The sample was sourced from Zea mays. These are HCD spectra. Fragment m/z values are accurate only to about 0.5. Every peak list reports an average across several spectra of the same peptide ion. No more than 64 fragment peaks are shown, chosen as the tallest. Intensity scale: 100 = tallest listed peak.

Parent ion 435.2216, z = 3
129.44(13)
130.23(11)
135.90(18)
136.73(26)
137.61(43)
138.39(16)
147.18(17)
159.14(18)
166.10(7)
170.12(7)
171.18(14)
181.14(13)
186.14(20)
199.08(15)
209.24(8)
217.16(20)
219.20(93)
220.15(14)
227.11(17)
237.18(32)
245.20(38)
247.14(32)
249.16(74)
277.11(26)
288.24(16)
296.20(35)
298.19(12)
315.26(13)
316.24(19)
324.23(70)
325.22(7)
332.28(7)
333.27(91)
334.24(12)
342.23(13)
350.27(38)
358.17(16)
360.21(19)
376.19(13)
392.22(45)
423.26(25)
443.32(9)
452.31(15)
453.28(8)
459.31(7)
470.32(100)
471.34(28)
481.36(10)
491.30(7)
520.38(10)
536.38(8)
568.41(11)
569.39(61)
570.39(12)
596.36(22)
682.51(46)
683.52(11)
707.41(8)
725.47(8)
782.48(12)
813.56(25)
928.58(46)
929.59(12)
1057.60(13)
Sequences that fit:
* VFEDMLVHWK | firm
Formula: C62H90N14O15S
Stretches of unproven order: V1-F2
Fragment annotation: 147.18 [y1], 159.14 [imm. W], 219.20 [a2], 247.14 [b2], 315.26 [y2-H2O], 316.24 [y2-NH3], 333.27 [y2], 358.17 [b3-H2O], 376.19 [b3], 452.31 [y3-H2O], 470.32 [y3], 471.34 [y3 isotope], 491.30 [b4], 520.38 [y8-H2O++], 569.39 [y4], 570.39 [y4 isotope], 682.51 [y5], 683.52 [y5 isotope], 813.56 [y6], 928.58 [y7], 929.59 [y7 isotope], 1057.60 [y8]